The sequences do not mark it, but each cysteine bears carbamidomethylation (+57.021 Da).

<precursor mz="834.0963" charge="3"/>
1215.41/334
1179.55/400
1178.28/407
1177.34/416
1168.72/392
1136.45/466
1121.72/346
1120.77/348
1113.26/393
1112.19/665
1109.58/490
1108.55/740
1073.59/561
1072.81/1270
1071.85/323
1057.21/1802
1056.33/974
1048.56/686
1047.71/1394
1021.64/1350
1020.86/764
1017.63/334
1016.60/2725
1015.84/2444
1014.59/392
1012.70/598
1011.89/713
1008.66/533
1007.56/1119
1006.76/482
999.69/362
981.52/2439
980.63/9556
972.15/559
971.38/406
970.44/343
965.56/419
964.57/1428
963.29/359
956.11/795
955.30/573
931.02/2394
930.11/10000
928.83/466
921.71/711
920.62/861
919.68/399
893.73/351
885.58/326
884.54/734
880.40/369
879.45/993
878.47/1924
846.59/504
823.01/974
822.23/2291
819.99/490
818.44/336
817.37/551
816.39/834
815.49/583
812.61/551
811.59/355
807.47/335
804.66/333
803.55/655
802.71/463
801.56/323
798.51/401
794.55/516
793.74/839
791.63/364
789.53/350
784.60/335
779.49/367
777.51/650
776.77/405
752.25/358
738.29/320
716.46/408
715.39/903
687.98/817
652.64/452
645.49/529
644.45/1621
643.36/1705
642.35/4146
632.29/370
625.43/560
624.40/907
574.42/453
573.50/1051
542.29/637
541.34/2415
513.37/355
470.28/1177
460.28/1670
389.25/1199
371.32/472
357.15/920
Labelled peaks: y3 at 389.25, y4 at 460.28, y5 at 573.50, y6 at 644.45, y7 at 715.39, y8 at 878.47, y9 at 1007.56, y10 at 1108.55, y11 at 1179.55, y18 2+ at 930.11, y19 2+ at 980.63, y20 2+ at 1015.84, y21 2+ at 1072.81, b3 at 357.15, b4 at 470.28, b5 at 541.34, b6 at 642.35, b19 2+ at 964.57, b6-H2O at 624.40, b14-H2O 2+ at 687.98, b21-H2O 2+ at 1047.71, b5 isotope at 542.29, y5 isotope at 574.42, b6 isotope at 643.36, y6 isotope at 645.49, y7 isotope at 716.46, y8 isotope at 879.45, y9 isotope at 1008.66, y10 isotope at 1109.58
Call: DIQLATPPQ[+0.9840]VGEAATEYAALAELK
Confidence in the match: 95%
Formula: C111H178N26O39 | Calculated monoisotopic mass: 2499.2745 Da | Explained intensity: 54% | Bond coverage: 13 of 23 | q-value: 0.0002 | Observed mass: 2499.267 Da

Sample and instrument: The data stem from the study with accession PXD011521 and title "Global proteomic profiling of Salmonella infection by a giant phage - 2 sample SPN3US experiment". Proteins were proteolysed with trypsin. Spectra from LTQ Orbitrap Velos. Fragment m/z values are accurate only to about 0.5.